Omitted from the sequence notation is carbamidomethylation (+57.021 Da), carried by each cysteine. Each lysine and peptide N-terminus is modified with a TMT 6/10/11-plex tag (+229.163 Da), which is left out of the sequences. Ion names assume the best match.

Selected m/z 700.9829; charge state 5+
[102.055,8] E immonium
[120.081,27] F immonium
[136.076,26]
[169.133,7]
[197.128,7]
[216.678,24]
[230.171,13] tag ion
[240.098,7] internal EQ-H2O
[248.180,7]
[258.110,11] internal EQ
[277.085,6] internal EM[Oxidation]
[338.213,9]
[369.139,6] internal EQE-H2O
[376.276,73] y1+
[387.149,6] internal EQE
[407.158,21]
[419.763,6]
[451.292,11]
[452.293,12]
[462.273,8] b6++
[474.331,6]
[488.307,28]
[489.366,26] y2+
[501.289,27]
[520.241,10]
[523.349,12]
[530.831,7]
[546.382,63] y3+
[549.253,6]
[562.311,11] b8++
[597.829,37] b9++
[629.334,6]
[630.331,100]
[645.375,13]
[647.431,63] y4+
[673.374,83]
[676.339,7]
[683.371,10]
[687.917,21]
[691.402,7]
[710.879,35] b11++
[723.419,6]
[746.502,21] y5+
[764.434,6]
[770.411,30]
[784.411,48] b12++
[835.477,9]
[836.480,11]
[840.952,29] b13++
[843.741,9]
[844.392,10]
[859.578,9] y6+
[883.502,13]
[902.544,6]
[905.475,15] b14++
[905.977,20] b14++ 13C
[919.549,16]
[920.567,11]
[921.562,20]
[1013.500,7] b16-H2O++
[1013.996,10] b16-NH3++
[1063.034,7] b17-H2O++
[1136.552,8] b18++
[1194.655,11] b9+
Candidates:
* QFAPIHAEAPEFIEM[Oxidation]SVEQEILVTGIK | very high, 99%
PTMs: oxidation on M15
Theoretical neutral mass: 3499.8678 Da
Mass error: +2.9 ppm
Share of listed intensity explained: 49%
Bond coverage: 14 of 26
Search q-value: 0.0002

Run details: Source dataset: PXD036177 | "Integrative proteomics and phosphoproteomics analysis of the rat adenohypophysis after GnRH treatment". The specimen is from Rattus norvegicus. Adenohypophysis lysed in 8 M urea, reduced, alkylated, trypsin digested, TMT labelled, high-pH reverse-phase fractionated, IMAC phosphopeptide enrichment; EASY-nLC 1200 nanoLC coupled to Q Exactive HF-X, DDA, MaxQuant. Conditions of this sample: material: adenohypophysis; multiplexed conditions: negative control and GnRH (gonadorelin) treated. The digestion used trypsin. Peptide fragmentation: HCD.